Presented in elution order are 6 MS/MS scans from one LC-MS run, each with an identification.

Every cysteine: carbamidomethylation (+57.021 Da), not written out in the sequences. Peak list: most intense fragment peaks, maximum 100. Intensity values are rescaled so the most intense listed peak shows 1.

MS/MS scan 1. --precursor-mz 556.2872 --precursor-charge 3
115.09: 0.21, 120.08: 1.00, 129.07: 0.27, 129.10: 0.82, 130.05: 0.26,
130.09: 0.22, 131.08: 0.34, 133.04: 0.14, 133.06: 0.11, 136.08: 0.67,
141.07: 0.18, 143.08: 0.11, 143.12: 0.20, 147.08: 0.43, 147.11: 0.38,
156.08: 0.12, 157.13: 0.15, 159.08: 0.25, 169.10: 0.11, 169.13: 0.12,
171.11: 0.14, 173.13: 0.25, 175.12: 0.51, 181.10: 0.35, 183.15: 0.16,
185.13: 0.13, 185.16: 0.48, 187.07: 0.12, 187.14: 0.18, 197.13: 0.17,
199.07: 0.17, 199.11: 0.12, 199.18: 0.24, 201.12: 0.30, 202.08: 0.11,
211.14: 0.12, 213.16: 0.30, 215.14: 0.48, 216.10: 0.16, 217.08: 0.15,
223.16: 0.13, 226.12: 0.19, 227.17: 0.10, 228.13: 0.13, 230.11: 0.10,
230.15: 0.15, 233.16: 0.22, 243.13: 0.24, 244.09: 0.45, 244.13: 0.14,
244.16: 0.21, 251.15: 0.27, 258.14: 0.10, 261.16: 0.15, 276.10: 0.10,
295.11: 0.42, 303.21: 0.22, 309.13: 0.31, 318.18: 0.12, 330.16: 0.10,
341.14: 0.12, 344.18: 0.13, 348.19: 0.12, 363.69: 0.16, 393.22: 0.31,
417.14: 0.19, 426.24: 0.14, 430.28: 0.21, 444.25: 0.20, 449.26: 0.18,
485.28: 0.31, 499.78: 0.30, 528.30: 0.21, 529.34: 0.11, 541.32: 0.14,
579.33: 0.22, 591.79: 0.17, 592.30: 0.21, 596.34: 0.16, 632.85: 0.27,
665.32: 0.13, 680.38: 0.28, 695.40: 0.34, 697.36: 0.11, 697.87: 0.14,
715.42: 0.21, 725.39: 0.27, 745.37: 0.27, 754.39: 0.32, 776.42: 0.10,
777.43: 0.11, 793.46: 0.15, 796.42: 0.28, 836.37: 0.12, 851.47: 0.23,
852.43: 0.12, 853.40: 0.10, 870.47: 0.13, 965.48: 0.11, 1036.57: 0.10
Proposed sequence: GTNEDIDKLTFEKR via the M+1 peak 99%
Modified residues: none
Calculated mass: 1664.8370 Da
From protein: Median body protein (GL50803_0016343, A8BER9)
Peak identities:
175.12	y1
303.21	y2
579.33	y4
680.38	y5
793.46	y6
1036.57	y8
632.85	y10(2+)
697.36	y11(2+)
754.39	y12(2+)
159.08	b2
776.42	y6-NH3
745.37	y12-H2O(2+)
141.07	b2-H2O
131.08	a2
120.08	imm(F)
777.43	y6-NH3 iso1

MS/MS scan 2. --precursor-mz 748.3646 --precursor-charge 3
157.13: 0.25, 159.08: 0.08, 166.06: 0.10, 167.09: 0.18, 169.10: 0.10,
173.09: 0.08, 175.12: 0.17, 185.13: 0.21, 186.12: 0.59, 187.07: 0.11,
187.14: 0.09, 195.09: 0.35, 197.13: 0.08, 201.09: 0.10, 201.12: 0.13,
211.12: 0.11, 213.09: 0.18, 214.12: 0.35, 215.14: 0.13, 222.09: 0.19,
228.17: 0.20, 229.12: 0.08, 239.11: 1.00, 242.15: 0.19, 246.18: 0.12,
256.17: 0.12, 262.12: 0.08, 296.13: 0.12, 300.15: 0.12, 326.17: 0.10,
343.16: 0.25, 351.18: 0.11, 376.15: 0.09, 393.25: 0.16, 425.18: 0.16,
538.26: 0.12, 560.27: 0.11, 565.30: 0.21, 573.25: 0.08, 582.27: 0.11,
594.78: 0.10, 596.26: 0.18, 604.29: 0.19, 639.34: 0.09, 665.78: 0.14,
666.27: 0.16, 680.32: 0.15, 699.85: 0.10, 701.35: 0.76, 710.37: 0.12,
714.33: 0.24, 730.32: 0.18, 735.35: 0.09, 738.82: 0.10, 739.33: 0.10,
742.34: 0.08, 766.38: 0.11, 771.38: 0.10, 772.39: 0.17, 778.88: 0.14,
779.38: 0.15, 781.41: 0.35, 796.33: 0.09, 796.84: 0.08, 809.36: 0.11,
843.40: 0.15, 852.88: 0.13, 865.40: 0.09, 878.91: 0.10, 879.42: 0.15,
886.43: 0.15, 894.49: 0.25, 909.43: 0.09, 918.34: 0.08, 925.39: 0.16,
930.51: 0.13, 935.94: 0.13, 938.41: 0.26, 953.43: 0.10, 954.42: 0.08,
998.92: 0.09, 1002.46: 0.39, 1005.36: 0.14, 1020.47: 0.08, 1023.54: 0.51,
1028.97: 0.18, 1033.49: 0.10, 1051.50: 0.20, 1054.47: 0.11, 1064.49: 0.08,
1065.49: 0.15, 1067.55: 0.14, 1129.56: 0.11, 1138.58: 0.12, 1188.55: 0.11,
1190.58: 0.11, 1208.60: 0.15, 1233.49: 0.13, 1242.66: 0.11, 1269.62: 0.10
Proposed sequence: LAGENAESAMEAHNTNEIALR via the M+2 peak 90%
Modified residues: none
Calculated mass: 2240.0492 Da
From protein: Ankyrin repeat protein 1 (GL50803_00113622, A8BKY7)
Peak identities:
175.12	y1
930.51	y8
1067.55	y9
1138.58	y10
699.85	y12(2+)
735.35	y13(2+)
778.88	y14(2+)
878.91	y16(2+)
935.94	y17(2+)
1028.97	y19(2+)
1064.49	y20(2+)
185.13	b2
242.15	b3
843.40	b9
1020.47	y19-NH3(2+)
538.26	b6-H2O
157.13	a2
779.38	y14(2+) iso1
879.42	y16(2+) iso1

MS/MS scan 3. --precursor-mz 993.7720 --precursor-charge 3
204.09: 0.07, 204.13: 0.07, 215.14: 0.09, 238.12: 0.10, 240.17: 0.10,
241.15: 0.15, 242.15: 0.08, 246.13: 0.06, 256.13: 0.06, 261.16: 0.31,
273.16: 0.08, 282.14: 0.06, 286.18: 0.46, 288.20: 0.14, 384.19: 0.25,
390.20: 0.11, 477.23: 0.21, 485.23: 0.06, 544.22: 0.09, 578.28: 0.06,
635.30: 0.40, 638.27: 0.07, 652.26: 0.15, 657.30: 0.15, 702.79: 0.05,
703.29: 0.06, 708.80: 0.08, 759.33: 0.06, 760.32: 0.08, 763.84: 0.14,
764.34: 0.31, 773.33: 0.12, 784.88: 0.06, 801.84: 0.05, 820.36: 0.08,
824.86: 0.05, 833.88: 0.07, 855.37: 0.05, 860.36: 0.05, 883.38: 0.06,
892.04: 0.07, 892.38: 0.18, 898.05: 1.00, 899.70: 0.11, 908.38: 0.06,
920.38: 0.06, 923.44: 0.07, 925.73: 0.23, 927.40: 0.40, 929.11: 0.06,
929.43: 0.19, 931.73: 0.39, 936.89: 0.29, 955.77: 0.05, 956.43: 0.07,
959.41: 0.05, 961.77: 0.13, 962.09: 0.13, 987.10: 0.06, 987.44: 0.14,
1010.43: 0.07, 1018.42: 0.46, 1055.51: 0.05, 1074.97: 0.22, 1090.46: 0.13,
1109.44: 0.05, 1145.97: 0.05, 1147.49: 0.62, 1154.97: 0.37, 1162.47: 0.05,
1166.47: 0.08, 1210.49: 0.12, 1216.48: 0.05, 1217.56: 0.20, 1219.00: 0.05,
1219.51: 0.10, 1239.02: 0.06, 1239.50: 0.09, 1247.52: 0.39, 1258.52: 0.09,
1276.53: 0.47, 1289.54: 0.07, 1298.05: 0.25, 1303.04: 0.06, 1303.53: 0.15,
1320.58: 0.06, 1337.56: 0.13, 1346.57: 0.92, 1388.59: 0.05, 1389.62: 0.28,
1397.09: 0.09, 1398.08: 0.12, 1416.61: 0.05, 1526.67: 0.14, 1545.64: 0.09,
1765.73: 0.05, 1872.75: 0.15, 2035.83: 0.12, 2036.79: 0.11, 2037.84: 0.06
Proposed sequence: ALTPTGQCIYGCEHLEGYYEGTSEGGK via the M+2 peak 99%
Modified residues: only the fixed ones
Calculated mass: 2976.2906 Da
Peak identities:
204.13	y2
261.16	y3
390.20	y4
477.23	y5
578.28	y6
635.30	y7
764.34	y8
927.40	y9
1090.46	y10
1147.49	y11
1276.53	y12
1389.62	y13
1526.67	y14
763.84	y14(2+)
908.38	y16(2+)
1872.75	y17
936.89	y17(2+)
2035.83	y18
1018.42	y18(2+)
1074.97	y19(2+)
1154.97	y20(2+)
1219.00	y21(2+)
1247.52	y22(2+)
1298.05	y23(2+)
1346.57	y24(2+)
898.05	y24(3+)
1397.09	y25(2+)
931.73	y25(3+)
286.18	b3
1258.52	y12-H2O
1145.97	y20-H2O(2+)
1210.49	y21-NH3(2+)
1289.54	y23-NH3(2+)
1337.56	y24-H2O(2+)
1388.59	y25-NH3(2+)
987.10	precursor-H2O(3+)
987.44	precursor-NH3(3+)
215.14	internal LT
238.12	internal PTG-H2O
256.13	internal PTG
384.19	internal PTGQ
544.22	internal PTGQC
657.30	internal PTGQCI
1219.51	y21(2+) iso1

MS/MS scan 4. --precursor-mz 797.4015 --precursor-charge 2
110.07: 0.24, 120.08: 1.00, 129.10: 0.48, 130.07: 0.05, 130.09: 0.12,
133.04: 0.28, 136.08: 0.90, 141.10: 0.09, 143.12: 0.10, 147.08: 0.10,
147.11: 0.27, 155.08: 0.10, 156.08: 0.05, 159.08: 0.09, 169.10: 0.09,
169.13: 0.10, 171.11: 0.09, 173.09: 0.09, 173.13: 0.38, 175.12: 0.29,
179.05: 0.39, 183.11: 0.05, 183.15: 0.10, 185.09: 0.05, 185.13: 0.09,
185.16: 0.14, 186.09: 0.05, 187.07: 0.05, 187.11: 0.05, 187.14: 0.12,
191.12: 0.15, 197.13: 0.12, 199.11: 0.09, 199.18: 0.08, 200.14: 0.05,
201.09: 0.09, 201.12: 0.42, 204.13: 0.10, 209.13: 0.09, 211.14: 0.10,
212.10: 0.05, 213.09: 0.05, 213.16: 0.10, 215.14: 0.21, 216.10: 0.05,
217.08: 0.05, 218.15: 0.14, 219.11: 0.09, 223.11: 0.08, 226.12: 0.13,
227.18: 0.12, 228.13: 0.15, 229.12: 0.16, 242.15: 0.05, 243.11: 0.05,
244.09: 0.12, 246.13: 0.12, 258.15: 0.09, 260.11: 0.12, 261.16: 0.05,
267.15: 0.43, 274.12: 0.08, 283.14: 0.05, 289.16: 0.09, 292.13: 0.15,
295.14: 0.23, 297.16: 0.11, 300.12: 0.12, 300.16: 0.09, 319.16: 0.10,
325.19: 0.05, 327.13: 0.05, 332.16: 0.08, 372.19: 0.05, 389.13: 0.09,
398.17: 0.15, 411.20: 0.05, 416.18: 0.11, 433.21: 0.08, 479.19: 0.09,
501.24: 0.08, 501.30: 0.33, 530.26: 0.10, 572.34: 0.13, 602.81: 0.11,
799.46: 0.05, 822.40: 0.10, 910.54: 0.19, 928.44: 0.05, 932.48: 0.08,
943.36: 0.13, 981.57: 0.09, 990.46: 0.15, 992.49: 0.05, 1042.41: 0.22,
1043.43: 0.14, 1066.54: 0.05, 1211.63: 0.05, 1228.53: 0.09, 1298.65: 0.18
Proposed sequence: FFSDDALPQAPASVK via the M+1 peak 99%
Modified residues: none
Calculated mass: 1591.7882 Da
From protein: KRI1-like family protein (GL50803_0010569, A8BK46)
Peak identities:
147.11	y1
501.30	y5
572.34	y6
910.54	y9
981.57	y10
1211.63	y12
1298.65	y13
295.14	b2
129.10	y1-H2O
130.09	y1-NH3
479.19	b4-H2O
267.15	a2
258.15	internal ASV
297.16	internal PQA
300.16	internal DAL
389.13	internal SDDA
120.08	imm(F)

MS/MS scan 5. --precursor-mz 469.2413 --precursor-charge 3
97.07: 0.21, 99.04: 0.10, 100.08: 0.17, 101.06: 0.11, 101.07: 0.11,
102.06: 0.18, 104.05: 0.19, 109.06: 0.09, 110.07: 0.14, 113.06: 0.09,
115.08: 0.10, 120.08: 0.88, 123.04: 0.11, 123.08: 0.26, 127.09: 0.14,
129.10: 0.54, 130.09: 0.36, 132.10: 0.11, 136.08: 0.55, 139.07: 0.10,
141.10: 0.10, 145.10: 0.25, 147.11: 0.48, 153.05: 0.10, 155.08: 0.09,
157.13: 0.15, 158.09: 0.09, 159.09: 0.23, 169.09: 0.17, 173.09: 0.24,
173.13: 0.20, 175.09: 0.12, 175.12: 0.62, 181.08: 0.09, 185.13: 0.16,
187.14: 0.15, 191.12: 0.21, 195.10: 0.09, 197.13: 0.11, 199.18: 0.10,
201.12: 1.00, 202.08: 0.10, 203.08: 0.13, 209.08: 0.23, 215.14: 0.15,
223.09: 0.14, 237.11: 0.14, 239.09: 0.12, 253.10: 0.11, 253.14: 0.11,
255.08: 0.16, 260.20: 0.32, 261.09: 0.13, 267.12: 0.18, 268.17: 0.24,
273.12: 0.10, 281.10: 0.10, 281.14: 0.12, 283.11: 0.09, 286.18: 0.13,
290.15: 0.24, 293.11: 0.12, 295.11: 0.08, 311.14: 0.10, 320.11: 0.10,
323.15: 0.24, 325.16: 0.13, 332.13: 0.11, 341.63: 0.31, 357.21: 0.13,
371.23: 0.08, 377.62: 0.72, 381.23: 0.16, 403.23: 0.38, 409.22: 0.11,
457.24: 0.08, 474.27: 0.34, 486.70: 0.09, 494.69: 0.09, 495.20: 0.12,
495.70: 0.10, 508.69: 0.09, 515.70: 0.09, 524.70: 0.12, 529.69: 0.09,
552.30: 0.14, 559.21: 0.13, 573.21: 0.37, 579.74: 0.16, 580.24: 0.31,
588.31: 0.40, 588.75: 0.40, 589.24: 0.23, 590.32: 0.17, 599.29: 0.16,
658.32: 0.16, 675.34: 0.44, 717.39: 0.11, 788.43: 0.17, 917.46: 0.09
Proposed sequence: ATLAMELSNALDR via the M+1 peak 90%
Modified residues: none
Calculated mass: 1403.7079 Da
From protein: Uncharacterized protein (GL50803_0013584, A8BYL1)
Peak identities:
175.12	y1
290.15	y2
403.23	y3
474.27	y4
588.31	y5
675.34	y6
788.43	y7
917.46	y8
173.09	b2
286.18	b3
357.21	b4
158.09	y1-NH3
273.12	y2-NH3
457.24	y4-NH3
658.32	y6-NH3
155.08	b2-H2O
268.17	b3-H2O
599.29	b6-H2O
145.10	a2
332.13	internal AME
102.06	imm(E)
104.05	imm(M)

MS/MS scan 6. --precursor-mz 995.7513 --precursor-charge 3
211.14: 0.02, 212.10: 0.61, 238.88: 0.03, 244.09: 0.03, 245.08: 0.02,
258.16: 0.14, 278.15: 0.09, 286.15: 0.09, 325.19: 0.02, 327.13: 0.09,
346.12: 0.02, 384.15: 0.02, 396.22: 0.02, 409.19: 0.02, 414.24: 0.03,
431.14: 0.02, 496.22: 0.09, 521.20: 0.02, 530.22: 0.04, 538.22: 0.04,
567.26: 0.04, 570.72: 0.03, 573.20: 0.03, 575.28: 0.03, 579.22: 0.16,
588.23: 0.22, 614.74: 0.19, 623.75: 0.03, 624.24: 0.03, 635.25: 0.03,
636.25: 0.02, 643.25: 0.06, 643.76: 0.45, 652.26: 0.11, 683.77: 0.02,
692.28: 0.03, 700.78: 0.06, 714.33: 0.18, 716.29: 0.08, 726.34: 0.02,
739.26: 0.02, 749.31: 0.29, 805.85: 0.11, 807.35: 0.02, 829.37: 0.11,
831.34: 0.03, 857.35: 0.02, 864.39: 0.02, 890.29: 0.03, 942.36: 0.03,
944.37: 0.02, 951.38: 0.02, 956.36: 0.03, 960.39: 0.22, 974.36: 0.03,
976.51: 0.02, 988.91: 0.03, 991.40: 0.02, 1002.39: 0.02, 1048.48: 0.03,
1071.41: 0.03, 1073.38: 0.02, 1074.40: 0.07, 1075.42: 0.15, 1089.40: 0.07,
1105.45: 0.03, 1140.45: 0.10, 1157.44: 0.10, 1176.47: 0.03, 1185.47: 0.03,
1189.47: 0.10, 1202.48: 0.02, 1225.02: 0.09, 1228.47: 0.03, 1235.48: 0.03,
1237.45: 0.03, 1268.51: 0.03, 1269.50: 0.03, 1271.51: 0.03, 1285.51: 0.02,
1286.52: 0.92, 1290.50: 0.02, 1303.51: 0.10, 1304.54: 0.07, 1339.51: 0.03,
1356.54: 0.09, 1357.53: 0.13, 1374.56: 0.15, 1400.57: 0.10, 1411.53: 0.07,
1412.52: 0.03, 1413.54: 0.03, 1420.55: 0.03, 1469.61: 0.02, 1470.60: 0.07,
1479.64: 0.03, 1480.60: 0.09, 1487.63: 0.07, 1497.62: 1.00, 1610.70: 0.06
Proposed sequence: WVDEGEDENTAGALPNPNDMDFASMMK via the M+1 peak 99%
Modified residues: none
Calculated mass: 2983.2310 Da
From protein: Wos2 protein (GL50803_0010429, A8BM82)
Peak identities:
278.15	y2
409.19	y3
496.22	y4
567.26	y5
714.33	y6
829.37	y7
960.39	y8
1075.42	y9
538.22	y9(2+)
1189.47	y10
1286.52	y11
643.76	y11(2+)
1400.57	y12
700.78	y12(2+)
1497.62	y13
749.31	y13(2+)
1610.70	y14
805.85	y14(2+)
286.15	b2
530.22	b4
716.29	b6
1074.40	b9
1303.51	b12
1374.56	b13
1487.63	b14
1268.51	y11-H2O
1269.50	y11-NH3
635.25	y11-NH3(2+)
692.28	y12-NH3(2+)
1480.60	y13-NH3
942.36	b8-H2O
1157.44	b10-H2O
1228.47	b11-H2O
1285.51	b12-H2O
1356.54	b13-H2O
1357.53	b13-NH3
1469.61	b14-H2O
1470.60	b14-NH3
258.16	a2
211.14	internal LP
212.10	internal PN
244.09	internal EN
245.08	internal DE
325.19	internal LPN
327.13	internal PND
396.22	internal ALPN
431.14	internal DEGE
573.20	internal PNDMD

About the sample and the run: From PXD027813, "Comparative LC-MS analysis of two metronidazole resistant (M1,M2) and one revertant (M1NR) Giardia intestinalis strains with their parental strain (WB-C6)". Sampled organism(s): Giardia lamblia ATCC 50803. The sample: material: trophozoite cells; medium: TYI-S-33; strain: WB-C6; genotype: parental, metronidazole sensitive. Digestion protease: trypsin. Note that the data were acquired on Q Exactive Plus with HCD fragmentation.